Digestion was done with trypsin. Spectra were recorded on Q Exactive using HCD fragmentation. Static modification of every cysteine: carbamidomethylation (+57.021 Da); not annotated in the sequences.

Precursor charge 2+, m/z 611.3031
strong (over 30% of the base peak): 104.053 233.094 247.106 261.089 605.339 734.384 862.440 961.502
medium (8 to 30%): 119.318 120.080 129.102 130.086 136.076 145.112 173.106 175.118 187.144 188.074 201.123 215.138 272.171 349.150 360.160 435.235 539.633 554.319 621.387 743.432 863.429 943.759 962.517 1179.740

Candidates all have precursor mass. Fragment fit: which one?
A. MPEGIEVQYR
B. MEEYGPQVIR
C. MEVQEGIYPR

Selected: C, MEVQEGIYPR. Ion types: b and y; matched: 1 for A, 3 for B and 9 for C.

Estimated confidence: 0.99
Fragment matches: imm(M) at 104.05 | imm(Y) at 136.08 | y1 at 175.12 | a2 at 233.09 | b2 at 261.09 | y2 at 272.17 | b3 at 360.16 | y3 at 435.24 | y5 at 605.34 | y6 at 734.38 | y7 at 862.44 | y8 at 961.50